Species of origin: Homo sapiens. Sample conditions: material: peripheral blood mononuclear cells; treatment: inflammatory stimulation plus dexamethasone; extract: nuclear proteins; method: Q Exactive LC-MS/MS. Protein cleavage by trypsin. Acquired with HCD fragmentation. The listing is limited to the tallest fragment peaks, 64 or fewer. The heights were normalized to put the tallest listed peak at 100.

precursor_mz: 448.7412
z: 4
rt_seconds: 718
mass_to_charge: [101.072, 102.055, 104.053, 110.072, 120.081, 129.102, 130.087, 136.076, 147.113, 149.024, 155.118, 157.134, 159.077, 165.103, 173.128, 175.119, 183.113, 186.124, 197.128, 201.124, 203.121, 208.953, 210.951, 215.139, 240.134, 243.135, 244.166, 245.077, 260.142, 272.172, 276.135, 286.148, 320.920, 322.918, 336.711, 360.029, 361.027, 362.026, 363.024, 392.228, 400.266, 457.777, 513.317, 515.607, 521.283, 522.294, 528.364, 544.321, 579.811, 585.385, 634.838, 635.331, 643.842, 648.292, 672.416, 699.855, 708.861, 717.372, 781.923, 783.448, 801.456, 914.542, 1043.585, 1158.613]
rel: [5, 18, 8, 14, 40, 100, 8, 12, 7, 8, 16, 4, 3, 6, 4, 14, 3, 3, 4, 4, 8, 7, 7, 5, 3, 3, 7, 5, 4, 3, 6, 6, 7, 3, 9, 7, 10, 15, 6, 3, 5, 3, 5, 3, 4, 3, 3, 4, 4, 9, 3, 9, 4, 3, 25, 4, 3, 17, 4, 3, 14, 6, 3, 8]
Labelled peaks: 101.072 immonium Q, 102.055 immonium E, 104.053 immonium M, 120.081 immonium F, 129.102 y1-H2O, 130.087 y1-NH3, 147.113 y1, 203.121 a2, 244.166 y2, 336.711 y6++, 392.228 y7-H2O++, 400.266 y3, 457.777 y8++, 521.283 y13+++, 522.294 y9++, 528.364 y4, 579.811 y10++, 585.385 y5, 634.838 y11-H2O++, 635.331 y11-NH3++, 643.842 y11++, 672.416 y6, 708.861 y12-NH3++, 717.372 y12++, 783.448 y7-H2O, 801.456 y7, 914.542 y8, 1043.585 y9, 1158.613 y10
Ranked matches:
* VMKFQDELESGKRPK [99%]
Modifications: none
Theoretical neutral mass: 1790.9349 Da
Intensity explained: 61%
From protein: U2 snRNP-associated SURP motif-containing protein (U2SURP, O15042)
Location: 851-865
Taxon: Homo sapiens
Precursor neutral mass: 1790.936 Da